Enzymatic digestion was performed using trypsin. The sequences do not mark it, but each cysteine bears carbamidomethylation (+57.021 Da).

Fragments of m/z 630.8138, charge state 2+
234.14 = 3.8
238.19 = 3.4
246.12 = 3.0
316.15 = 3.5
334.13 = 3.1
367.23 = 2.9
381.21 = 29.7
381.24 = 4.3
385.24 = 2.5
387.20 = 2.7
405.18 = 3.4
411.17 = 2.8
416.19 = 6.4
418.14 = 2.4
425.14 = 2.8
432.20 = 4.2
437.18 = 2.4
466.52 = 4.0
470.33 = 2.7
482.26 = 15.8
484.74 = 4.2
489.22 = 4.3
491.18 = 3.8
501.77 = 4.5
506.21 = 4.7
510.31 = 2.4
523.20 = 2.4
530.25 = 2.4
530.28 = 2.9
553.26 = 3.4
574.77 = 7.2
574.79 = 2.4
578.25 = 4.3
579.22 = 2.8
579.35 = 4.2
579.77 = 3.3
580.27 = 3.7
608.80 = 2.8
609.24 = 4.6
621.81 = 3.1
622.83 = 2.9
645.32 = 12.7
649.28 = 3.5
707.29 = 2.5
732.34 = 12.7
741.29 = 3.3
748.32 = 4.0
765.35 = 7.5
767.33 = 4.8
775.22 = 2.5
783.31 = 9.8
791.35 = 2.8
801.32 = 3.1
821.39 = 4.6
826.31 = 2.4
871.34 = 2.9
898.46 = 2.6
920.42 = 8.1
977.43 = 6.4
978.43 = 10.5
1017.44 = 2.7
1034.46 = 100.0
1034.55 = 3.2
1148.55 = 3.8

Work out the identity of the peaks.
234.14 = y2, 381.21 = y3, 482.26 = y4, 645.32 = y5, 732.34 = y6, 432.20 = y7^2+, 920.42 = y8, 977.43 = y9, 489.22 = y9^2+, 1034.46 = y10, 1017.44 = y10-17, 621.81 = p-18^2+

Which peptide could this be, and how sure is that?
IIGGGMSYTFSK
How sure: 99%

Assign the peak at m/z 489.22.
The signal at m/z 489.22 corresponds to y9^2+, namely the last 9 residues (GGMSYTFSK), charge 2+.